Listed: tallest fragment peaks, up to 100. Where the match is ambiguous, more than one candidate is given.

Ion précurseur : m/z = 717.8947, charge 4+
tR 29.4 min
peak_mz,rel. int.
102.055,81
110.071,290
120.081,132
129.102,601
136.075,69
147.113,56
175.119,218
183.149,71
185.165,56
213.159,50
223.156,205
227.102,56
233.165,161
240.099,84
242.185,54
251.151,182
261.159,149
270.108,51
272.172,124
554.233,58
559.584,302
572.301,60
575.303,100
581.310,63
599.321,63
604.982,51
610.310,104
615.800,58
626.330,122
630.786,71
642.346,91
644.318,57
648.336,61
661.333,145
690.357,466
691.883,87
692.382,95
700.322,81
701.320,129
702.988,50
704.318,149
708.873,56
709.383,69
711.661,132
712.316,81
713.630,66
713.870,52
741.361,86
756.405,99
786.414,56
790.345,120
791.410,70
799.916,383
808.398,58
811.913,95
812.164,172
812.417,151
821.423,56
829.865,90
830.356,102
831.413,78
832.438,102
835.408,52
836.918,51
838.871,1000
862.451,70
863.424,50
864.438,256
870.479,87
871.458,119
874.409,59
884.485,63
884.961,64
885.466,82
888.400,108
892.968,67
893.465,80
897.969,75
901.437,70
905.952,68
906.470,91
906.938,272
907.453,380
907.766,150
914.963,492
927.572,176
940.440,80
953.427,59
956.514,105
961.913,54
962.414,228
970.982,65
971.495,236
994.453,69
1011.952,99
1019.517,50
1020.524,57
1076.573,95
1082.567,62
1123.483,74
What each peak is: y1 = 175.12; y10^2+ = 642.35; y11^2+ = 691.88; y12^2+ = 756.41; y13^2+ = 799.92; y14^2+ = 864.44; y15^2+ = 914.96; y15^3+ = 610.31; y16^2+ = 971.50; y18^2+ = 1076.57; y21^3+ = 832.44; b2 = 261.16; b8 = 927.57; y13-NH3^2+ = 791.41; y15-H2O^2+ = 905.95; a2 = 233.17; prec-NH3^4+ = 713.63; immonium E = 102.06; immonium F = 120.08; y11^2+ iso1 = 692.38
Top hit: LFLKNTPIITESEVEQARIEPERR
Certainty: 90%
Mods: none
Calculated mass: 2867.5505 Da
Intensity explained: 25%
Bond coverage: 11 of 23
Neutral mass: 2867.550 Da
Stretches of unproven order: L1-F2, K4-T6, P7-I8, E15-R23

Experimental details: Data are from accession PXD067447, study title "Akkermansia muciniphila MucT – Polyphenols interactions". Species of origin: Akkermansia muciniphila ATCC BAA-835. Recorded for this sample: strain: MucT (ATCC BAA-835); material: cells; medium: basal medium; treatment: vehicle control; time: 21 h. The peptides come from proteins digested with trypsin. Instrument: Orbitrap Exploris 480; fragmentation: HCD.